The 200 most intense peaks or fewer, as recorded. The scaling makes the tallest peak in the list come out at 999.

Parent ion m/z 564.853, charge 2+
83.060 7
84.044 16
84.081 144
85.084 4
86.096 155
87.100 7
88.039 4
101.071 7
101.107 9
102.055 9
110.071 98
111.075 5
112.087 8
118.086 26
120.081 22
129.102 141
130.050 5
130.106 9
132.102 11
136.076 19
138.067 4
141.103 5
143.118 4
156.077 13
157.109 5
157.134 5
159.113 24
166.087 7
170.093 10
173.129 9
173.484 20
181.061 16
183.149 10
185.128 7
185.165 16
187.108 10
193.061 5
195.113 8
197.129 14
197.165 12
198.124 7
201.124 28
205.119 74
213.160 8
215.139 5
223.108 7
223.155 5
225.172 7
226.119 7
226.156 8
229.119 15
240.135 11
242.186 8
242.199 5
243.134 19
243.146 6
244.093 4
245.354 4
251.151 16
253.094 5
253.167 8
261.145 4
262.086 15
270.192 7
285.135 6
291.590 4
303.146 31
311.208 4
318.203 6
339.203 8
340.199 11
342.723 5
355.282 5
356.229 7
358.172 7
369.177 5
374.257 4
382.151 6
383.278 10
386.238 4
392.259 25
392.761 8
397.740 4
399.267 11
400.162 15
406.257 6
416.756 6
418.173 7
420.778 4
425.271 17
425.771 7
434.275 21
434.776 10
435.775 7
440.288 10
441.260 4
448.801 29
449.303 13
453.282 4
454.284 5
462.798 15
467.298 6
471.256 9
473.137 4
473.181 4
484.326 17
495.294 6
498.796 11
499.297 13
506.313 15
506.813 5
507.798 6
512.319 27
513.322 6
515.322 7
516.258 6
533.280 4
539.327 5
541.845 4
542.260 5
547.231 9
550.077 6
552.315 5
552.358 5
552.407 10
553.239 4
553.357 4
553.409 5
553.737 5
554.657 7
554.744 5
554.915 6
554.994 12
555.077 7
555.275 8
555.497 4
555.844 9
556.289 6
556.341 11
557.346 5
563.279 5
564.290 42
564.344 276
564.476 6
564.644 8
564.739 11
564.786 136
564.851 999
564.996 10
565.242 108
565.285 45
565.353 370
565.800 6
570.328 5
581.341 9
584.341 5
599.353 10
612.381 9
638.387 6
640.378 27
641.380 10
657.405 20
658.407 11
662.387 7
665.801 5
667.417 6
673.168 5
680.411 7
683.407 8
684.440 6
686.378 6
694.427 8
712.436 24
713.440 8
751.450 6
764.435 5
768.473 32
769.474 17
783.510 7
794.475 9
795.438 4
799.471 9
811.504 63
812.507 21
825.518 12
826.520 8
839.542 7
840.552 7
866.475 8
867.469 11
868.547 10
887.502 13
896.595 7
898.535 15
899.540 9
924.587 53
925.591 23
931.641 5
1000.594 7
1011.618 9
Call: KLNKDIVISV
Assignment confidence: firm, 99%
Modified residues: none; Monoisotopic mass: 1127.6914 Da; Bond coverage: 9 of 9; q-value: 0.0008
Peak assignments: 564.85 prec(2+), 86.10 imm(L/I), 84.08 imm(K-NH3), 205.12 y2, 811.50 b7, 924.59 b8, 118.09 y1, 712.44 b6, 925.59 b8 M+1, 812.51 b7 M+1, 484.33 b4, 462.80 b8(2+), 506.31 b9(2+), 556.34 prec-NH3(2+), 599.35 b5, 187.11 y2-H2O, 555.84 prec-H2O(2+), 101.11 a1, 794.48 b7-NH3, 1011.62 b9, 471.26 internal LNKD, 581.34 b5-H2O, 339.20 b3-NH3, 713.44 b6 M+1, 242.19 b2, 694.43 b6-H2O, 783.51 a7, 896.60 a8, 1000.59 y9, 356.23 b3, 358.17 internal NKD, 87.10 imm(L/I) M+1, 684.44 a6, 318.20 y3, 406.26 b7(2+), 467.30 b4-NH3, 454.28 b8-NH3(2+), 506.81 b9(2+) M+1, 397.74 b7-NH3(2+), 85.08 imm(K-NH3) M+1, 88.04 imm(D)

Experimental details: The sample derives from Homo sapiens. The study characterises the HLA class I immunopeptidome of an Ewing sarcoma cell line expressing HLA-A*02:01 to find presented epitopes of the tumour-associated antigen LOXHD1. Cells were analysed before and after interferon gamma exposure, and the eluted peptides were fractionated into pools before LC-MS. The sample: run type: fraction series; strain: SK-N-MC expressing HLA-A*02:01; material: cells; health: Ewing sarcoma; treatment: interferon gamma; dose: 100 IU/mL; time: 24 h; extract: HLA class I peptides (bb7.2 immunoprecipitation); fraction: 10. Digestion protocol: none (no protease). MS/MS on Orbitrap Fusion, fragmentation by HCD.